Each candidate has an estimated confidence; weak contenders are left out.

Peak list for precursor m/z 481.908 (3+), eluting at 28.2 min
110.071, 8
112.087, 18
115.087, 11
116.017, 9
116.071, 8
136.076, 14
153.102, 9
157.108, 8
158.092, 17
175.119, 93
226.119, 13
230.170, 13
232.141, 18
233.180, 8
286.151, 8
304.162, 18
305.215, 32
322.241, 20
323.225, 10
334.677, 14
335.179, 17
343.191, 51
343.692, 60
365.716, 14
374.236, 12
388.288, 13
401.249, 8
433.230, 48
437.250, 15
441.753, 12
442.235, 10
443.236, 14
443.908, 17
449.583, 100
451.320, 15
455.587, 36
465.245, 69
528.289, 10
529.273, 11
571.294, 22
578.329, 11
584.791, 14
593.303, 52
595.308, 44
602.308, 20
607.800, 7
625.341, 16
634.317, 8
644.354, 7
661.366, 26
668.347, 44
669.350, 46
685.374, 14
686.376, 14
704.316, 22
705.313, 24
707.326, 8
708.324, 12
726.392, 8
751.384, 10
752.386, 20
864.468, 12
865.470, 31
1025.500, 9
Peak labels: 175.119: y1 +R, 304.162: y2 +E, 685.374: y5 +PQR, 343.191: y5++, 465.245: b1 +(tmtpro)-C(cam), 578.329: b2 +L, 157.108: y1-H2O, 158.092: y1-NH3, 286.151: y2-H2O, 443.236: y3-NH3, 571.294: y4-NH3, 668.347: y5-NH3, 334.677: y5-NH3++, 661.366: b3-H3PO4, 437.250: a1, 112.087: immonium R-NH3, 305.215: tag ion
Top hit: (tmtpro)-C(cam)LT(ph)PQRER
Posterior probability: 99%
Modifications: a TMTpro tag on the N-terminus, carbamidomethylation on C1 and phosphorylation on T3; Chemical formula: C50[13C]7H100N17[15N]2O20PS; Theoretical neutral mass: 1442.7026 Da; Matched intensity: 34%; Source protein: Serine/arginine repetitive matrix protein 2 (SRRM2, Q9UQ35); Residues: 1509-1516; Precursor neutral mass: 1442.702 Da

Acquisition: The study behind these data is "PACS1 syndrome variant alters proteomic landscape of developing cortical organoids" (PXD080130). Sample origin: Homo sapiens. Sample details: material: cortical organoids. Peptides were generated by digestion with trypsin. For these measurements the instrument was Orbitrap Fusion Lumos and fragmentation was done by HCD.